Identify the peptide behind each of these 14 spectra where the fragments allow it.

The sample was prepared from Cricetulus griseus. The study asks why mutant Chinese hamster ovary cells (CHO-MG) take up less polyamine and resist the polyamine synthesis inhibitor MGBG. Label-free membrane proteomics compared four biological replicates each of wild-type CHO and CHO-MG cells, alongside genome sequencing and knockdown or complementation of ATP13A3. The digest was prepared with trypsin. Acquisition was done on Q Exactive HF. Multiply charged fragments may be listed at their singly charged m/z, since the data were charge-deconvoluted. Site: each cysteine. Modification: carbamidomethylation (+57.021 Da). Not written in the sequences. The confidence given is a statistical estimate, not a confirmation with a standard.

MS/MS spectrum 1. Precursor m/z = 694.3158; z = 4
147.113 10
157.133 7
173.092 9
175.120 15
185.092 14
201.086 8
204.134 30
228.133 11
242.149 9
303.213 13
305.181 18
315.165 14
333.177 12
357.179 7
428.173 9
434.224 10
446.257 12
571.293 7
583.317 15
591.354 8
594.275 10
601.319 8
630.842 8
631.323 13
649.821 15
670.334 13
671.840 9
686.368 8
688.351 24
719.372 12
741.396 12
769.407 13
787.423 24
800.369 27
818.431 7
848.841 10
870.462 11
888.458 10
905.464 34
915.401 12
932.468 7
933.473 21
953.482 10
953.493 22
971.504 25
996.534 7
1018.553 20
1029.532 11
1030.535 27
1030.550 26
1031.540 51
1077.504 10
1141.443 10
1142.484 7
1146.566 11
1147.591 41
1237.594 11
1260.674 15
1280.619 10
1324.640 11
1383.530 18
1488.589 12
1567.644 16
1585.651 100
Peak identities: y1+ +K 147.113, y2+ +G 204.134, y3+ +E 333.177, y4+ +L 446.257, y5+ +H 583.317, y7+ +GC 800.369, y8+ +D 915.401, y13+ 1488.589, y14+ +P 1585.651, b5+ 601.319, b6+ +S 688.351, b7+ +V 787.423, b8+ +T 888.458, y3-H2O+ 315.165, y10-NH3+ 1141.443, y14-H2O+ 1567.644, y15-H2O++ 848.841, b6-H2O+ 670.334, b7-H2O+ 769.407, b8-H2O+ 870.462, b9-H2O+ 971.504, TA internal 173.092, PS internal 185.092, AE internal 201.086
Candidates, best first:
- KTIEESVTTAEPSNEQDDGCHLEGK (confidence 99%)
Precursor error: -0.3 ppm; Measured neutral mass: 2773.234 Da

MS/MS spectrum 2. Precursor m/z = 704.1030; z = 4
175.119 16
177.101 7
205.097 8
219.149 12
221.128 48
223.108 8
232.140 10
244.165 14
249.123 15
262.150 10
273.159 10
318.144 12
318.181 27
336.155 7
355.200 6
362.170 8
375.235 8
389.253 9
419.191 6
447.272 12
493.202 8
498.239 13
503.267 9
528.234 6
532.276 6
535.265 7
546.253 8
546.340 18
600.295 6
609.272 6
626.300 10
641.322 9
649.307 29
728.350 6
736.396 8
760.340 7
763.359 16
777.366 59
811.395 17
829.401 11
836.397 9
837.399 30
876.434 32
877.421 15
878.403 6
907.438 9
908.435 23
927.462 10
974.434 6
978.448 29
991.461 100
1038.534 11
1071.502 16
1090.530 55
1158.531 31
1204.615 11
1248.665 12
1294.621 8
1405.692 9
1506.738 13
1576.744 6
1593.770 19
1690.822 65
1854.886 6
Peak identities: y1+ +R 175.119, y2+ +G 232.140, y4+ +HE 498.239, y5+ +Q 626.300, y6+ +H 763.359, y8+ +TN 978.448, y10+ +LL 1204.615, y12+ +SN 1405.692, y13+ +T 1506.738, y14+ +S 1593.770, y15+ +P 1690.822, b5+ 546.253, y5-NH3+ 609.272, y14-NH3+ 1576.744, y15-NH3++ 837.399, b6-H2O+ 641.322, b7-H2O+ 728.350, b8-H2O+ 829.401, PSTSNL internal 600.295
Candidates, best first:
- QQSTTLSTLYPSTSNLLTNHQHEGR (confidence 99%)
Precursor error: +3.2 ppm; Protein: Signal transducing adapter molecule 1 (Stam, A0A061IF59); Measured neutral mass: 2812.383 Da

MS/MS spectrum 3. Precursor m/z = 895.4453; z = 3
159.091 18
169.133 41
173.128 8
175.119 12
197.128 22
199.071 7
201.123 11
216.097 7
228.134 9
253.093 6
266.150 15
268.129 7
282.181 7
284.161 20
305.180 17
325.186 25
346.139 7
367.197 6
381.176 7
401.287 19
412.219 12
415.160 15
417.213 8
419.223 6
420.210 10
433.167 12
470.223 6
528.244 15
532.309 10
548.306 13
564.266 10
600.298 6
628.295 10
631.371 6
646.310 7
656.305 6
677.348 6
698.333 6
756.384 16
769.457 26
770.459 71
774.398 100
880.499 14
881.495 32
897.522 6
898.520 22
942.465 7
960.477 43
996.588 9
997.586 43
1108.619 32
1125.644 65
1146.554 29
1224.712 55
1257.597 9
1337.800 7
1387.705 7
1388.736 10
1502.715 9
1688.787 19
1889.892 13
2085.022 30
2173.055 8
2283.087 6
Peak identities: y3+ +GTK 305.180, y4+ +D 420.210, y5+ +K 548.306, y6+ +E 677.348, y7+ +P 774.398, y8+ +W 960.477, y9+ +W 1146.554, y11+ +LQ 1387.705, y12+ +D 1502.715, y14+ +GE 1688.787, y18+ 2085.022, b6+ 600.298, y7-H2O+ 756.384, y8-H2O+ 942.465, y10-NH3+ 1257.597, y20-NH3+ 2283.087, b3-H2O+ 268.129, b4-H2O+ 367.197, SPV-H2O internal 266.150, SPV internal 284.161, PVQ internal 325.186, PVQS internal 412.219, PEKD internal 470.223, PEKDGT internal 628.295, W immonium 159.091
Candidates, best first:
- STPVQSPVSLGEDLQWWPEKDGTK (confidence 90%)
Precursor error: +0.4 ppm; Protein: E3 ubiquitin-protein ligase UBR5 isoform X2 (Ubr5, A0A9J7GKW4); Measured neutral mass: 2683.314 Da

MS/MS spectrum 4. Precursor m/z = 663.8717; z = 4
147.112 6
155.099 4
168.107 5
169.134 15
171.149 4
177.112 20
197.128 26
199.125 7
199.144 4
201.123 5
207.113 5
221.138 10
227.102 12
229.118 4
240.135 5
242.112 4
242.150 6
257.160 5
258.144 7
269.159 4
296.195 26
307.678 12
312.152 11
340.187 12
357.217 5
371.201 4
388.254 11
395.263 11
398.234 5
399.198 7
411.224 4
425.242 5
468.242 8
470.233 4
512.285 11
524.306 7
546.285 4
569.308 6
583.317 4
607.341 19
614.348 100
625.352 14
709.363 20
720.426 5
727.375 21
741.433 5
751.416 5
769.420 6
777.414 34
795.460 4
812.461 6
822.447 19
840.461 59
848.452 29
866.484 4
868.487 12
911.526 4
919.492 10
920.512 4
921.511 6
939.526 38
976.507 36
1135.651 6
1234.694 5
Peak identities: y1+ +K 147.112, y3+ +LQ 388.254, y5+ +PE 614.348, y5++ 307.678, y6+ +Y 777.414, y7+ +A 848.452, y8+ +A 919.492, y9+ +G 976.507, b5+ 470.233, b6+ +L 583.317, b8+ +GS 727.375, b9+ +L 840.461, b10+ +V 939.526, b12+ +PV 1135.651, y2-H2O+ 257.160, y2-NH3+ 258.144, b8-H2O+ 709.363, b9-H2O+ 822.447, b10-H2O+ 921.511, a9+ 812.461, a10+ 911.526, VP-CO internal 169.134, VV-CO internal 171.149, VP internal 197.128, VV internal 199.144, SL internal 201.123, PE internal 227.102, VE internal 229.118, LQ internal 242.150, VPV internal 296.195, PEL internal 340.187, VPVV internal 395.263, PELQ internal 468.242, PPGFL internal 512.285, PVVVE internal 524.306, PPGFLG internal 569.308, PVVVET internal 625.352
Candidates, best first:
- APPGFLGSLVPVVVETLGAAYPELQK (confidence 99%)
Precursor error: +0.1 ppm; Measured neutral mass: 2651.458 Da

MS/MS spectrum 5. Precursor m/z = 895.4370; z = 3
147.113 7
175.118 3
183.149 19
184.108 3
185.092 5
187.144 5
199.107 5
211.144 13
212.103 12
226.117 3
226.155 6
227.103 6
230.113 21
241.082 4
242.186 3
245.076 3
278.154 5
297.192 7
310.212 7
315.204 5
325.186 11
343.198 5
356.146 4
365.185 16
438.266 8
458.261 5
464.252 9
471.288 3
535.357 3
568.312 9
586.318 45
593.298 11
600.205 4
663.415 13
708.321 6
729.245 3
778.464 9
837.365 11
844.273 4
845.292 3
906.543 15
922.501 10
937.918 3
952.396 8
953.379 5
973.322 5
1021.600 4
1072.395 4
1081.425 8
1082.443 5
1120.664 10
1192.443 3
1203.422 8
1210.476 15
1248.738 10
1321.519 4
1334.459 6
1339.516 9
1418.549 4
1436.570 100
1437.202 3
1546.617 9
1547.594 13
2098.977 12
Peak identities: y1+ +K 147.113, y2+ +M 278.154, y3+ +S 365.185, y4+ +V 464.252, y5+ +E 593.298, y6+ +D 708.321, y7+ +E 837.365, y8+ +D 952.396, y9+ +E 1081.425, y10+ +E 1210.476, y11+ +E 1339.516, y12+ +P 1436.570, y18+ 2098.977, b3+ +GAT 230.113, b4+ +L 343.198, b5+ +K 471.288, b6+ +D 586.318, b10+ 1021.600, b11+ +V 1120.664, b12+ +Q 1248.738, y11-H2O+ 1321.519, y12-H2O+ 1418.549, y13-H2O+ 1546.617, y13-NH3+ 1547.594, b3-H2O+ 212.103, b4-H2O+ 325.186, b6-H2O+ 568.312, a4+ 315.204, PI-CO internal 183.149, PE-CO internal 199.107, PI internal 211.144, QP internal 226.117, PK internal 226.155, PE internal 227.103, LK internal 242.186, ED internal 245.076, PIV internal 310.212, PEE internal 356.146, TLKD internal 458.261, PKPIV internal 535.357, PKPIVQ internal 663.415
Candidates, best first:
- GATLKDPKPIVQPEEEDEDEVSMK (confidence 99%)
Precursor error: -0.3 ppm; Protein: peptidylprolyl isomerase (Fkbp15, A0A8C2LZT7); Measured neutral mass: 2683.289 Da

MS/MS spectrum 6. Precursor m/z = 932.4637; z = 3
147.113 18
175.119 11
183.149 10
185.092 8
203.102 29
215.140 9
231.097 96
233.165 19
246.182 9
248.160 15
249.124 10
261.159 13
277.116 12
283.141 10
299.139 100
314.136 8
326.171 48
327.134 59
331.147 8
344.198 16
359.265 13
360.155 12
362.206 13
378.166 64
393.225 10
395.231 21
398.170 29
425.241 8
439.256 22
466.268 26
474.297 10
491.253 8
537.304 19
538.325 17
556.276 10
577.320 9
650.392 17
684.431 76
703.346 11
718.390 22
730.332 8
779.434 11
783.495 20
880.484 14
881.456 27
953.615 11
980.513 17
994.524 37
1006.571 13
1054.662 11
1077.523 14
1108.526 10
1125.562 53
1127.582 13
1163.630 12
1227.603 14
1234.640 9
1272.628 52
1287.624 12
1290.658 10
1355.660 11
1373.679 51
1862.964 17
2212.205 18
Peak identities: nothing assigned
Candidates, best first: no confident match
Measured neutral mass: 2794.369 Da

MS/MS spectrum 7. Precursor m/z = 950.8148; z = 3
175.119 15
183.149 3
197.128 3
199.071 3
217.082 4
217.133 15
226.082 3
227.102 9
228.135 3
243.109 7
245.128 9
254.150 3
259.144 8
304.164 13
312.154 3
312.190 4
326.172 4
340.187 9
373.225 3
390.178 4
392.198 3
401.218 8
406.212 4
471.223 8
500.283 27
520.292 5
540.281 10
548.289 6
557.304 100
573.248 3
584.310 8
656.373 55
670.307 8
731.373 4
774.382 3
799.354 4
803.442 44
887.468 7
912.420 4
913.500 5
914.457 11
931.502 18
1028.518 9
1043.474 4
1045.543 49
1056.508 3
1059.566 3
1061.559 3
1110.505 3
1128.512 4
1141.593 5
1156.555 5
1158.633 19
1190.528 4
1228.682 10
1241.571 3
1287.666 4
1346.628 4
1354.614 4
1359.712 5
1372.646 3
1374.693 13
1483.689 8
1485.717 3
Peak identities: nothing assigned
Candidates, best first: unidentified
Measured neutral mass: 2849.423 Da

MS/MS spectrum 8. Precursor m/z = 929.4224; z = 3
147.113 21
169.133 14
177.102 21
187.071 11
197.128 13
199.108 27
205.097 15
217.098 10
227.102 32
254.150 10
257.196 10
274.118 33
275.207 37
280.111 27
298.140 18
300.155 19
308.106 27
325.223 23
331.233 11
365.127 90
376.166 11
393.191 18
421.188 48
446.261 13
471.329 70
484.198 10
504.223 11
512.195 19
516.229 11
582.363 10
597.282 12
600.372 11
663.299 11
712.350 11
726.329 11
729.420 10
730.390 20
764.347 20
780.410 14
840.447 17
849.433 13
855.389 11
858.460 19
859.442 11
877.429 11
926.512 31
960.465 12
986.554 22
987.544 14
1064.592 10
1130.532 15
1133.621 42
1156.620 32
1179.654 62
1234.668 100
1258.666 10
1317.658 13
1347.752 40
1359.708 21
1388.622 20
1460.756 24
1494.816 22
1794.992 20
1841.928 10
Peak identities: y1+ +K 147.113, y3+ +AL 331.233, y4+ +D 446.261, y6+ +FH 730.390, y8+ +PV 926.512, y11+ +PGV 1179.654, y10-H2O+ 1064.592
Candidates, best first:
- FDPEANADDACTYHPGVPVFHDALK (confidence 90%)
Precursor error: +0.4 ppm; Protein: Cysteine and histidine-rich domain-containing protein 1 (Chordc1, G3I8H9); Measured neutral mass: 2785.245 Da

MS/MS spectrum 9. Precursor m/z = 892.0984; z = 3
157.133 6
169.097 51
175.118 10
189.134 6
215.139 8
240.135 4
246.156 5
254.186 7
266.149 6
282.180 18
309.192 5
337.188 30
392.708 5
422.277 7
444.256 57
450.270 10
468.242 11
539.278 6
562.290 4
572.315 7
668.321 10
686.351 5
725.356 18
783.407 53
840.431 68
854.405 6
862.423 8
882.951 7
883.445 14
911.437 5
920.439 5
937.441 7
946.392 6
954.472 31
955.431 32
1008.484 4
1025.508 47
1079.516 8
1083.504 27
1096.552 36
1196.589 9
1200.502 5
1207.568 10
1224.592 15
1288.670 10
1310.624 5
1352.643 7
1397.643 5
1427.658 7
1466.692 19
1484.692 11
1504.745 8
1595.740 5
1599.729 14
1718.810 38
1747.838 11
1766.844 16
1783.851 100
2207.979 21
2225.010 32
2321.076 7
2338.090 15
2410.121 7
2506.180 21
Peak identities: nothing assigned
Candidates, best first: none found
Measured neutral mass: 2673.273 Da

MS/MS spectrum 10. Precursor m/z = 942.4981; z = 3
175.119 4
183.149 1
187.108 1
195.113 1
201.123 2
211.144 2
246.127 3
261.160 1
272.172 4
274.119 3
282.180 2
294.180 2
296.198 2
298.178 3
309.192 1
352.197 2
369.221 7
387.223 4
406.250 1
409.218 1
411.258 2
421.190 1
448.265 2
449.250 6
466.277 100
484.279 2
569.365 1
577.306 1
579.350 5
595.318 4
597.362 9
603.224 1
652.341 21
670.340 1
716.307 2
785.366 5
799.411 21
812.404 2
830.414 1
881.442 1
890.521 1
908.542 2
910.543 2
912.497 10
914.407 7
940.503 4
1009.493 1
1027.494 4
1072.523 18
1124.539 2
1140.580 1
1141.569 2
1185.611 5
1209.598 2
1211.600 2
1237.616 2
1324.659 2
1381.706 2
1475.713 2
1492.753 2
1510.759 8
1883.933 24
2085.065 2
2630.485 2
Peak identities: nothing assigned
Candidates, best first: no reliable match
Measured neutral mass: 2824.472 Da

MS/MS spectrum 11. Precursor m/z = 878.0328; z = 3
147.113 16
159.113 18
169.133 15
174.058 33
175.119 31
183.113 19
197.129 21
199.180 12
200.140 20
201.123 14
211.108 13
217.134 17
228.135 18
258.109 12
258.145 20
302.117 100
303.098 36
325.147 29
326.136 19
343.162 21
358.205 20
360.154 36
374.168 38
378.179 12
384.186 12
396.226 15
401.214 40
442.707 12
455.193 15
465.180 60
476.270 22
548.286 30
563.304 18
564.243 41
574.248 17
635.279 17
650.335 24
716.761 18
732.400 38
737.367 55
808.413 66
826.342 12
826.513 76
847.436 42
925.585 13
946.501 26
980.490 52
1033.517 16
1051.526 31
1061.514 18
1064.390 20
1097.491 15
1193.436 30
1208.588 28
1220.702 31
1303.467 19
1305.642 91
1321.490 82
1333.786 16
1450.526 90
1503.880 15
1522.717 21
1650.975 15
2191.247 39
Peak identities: nothing assigned
Candidates, best first: no peptide assigned
Measured neutral mass: 2631.077 Da

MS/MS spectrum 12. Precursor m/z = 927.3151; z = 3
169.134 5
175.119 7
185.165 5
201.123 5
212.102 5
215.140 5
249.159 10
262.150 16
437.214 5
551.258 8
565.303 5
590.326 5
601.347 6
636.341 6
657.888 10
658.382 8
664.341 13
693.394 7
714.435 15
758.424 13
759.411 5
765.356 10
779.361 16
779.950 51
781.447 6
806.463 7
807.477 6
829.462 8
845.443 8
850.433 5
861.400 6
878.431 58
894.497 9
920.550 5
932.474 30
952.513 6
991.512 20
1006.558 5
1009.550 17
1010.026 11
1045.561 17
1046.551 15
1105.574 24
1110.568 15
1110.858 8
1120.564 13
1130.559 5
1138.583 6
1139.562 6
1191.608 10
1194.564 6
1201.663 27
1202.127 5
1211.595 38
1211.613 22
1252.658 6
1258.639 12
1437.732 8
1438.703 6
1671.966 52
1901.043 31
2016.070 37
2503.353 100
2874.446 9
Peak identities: nothing assigned
Candidates, best first: unassigned
Measured neutral mass: 2778.923 Da

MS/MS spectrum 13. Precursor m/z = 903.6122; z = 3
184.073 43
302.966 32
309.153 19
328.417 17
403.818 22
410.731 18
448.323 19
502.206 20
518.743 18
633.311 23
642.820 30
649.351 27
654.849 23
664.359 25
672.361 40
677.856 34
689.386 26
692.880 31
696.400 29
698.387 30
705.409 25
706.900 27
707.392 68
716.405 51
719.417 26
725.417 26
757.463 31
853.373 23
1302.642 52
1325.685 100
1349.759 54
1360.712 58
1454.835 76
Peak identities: nothing assigned
Candidates, best first: none found
Measured neutral mass: 2707.815 Da

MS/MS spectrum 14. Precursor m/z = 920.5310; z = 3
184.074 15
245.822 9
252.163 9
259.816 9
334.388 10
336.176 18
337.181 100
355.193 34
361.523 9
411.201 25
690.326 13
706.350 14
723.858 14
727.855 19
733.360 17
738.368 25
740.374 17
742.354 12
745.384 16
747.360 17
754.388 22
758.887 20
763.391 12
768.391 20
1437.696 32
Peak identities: nothing assigned
Candidates, best first: unassigned
Measured neutral mass: 2758.571 Da